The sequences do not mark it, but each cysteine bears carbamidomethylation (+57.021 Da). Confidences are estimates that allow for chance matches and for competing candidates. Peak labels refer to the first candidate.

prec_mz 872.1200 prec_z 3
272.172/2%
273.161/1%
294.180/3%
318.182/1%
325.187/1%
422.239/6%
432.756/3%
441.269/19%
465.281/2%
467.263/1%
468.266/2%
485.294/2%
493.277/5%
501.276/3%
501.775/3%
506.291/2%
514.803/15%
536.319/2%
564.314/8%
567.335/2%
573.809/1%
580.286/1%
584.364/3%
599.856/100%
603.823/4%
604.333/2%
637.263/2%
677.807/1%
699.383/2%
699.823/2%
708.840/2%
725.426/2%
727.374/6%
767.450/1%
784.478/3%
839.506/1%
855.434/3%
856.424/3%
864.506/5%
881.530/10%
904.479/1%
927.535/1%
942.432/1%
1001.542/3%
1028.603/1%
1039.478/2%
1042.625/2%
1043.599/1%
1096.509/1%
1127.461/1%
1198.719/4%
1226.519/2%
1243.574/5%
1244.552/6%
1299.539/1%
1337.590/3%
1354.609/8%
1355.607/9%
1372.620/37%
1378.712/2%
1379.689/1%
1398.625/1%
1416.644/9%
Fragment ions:
272.172,y2
485.294,y4
584.364,y5
784.478,y7
881.530,y8
441.269,y8^2+
1028.603,y9
514.803,y9^2+
599.856,y11^2+
708.840,b14^2+
468.266,y4-NH3
567.335,y5-NH3
767.450,y7-NH3
864.506,y8-NH3
432.756,y8-NH3^2+
506.291,y9-NH3^2+
318.182,internal AVF
Candidates:
- GLCKAGFAGDDAPRAVFPSIVGRPR (90%)
Chemical formula: C115H184N36O32S
Error: -8.3 ppm
Share of listed intensity explained: 51%
Backbone bonds with an ion: 7 of 24
Observed mass: 2613.338 Da

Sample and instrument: Species of origin: Homo sapiens. Sample details: material: lung tissue; clinical group: lung squamous cell carcinoma tumor; method: label-free LC-MS/MS, Q Exactive, basic reversed-phase fractionation; fraction: bRPLC fraction 11. MS2 fragmentation method: HCD.